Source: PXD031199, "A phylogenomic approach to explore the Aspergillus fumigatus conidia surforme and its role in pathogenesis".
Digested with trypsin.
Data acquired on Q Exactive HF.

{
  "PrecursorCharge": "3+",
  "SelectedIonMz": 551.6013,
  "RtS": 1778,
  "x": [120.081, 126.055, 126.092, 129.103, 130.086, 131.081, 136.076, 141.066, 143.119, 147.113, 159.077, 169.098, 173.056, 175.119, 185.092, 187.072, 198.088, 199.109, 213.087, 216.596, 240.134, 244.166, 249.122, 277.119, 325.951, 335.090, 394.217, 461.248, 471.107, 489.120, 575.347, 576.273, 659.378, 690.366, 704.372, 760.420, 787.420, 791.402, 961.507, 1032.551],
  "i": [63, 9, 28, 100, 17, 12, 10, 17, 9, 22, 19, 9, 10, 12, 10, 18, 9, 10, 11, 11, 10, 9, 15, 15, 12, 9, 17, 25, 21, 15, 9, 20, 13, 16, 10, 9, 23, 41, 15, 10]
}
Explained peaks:
y(1) +R 175.12
y(4) +GQT 461.25
y(5) +D 576.27
y(6) +K 704.37
y(7) +S 791.40
y(9) +GI 961.51
y(10) +A 1032.55
b(2) +GT 159.08
b(2)-H2O 141.07
b(3)-H2O 198.09
a(2) 131.08
immonium F 120.08
Potential peptides: {"GTGEFEAGISKDGQTR": "99%"}
Mods: none; Calculated mass: 1651.7802 Da; Cleavages seen: 8 of 15; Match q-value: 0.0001; Precursor neutral mass: 1651.782 Da; Specificity: one end was not made by the enzyme; Residues whose order the peaks leave open: G1-T2, G3-E6, G8-I9, G13-T15